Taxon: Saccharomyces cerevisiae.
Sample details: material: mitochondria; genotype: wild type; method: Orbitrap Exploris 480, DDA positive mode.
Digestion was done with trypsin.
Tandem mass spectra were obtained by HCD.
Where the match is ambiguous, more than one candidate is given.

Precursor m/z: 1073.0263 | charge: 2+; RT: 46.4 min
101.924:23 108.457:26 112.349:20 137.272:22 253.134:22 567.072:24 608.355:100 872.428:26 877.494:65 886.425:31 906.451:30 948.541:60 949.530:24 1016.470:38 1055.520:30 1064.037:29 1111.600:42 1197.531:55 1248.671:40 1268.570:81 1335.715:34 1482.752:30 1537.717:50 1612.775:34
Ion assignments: 608.355: y5, 877.494: y8, 948.541: y9, 1111.600: y10, 1248.671: y11, 1335.715: y12, 1482.752: y13, 906.451: y16^2+, 1197.531: b10, 1268.570: b11, 1537.717: b14, 886.425: b16^2+, 1016.470: b9-H2O, 1064.037: precursor-H2O^2+
Candidate peptides: {"GEFSLEFSHYAPTAPHVQK": "probable"}
Molecular formula: C99H141N25O29; Calculated mass: 2144.0327 Da; Precursor error: +2.5 ppm; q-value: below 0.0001; Source protein: Elongation factor G, mitochondrial (MEF1, P25039); Location: 730-748; Species: Saccharomyces cerevisiae; Precursor neutral mass: 2144.038 Da; Stretches of unproven order: G1-F3, S4-E6, P12-A14, P15-H16, V17-K19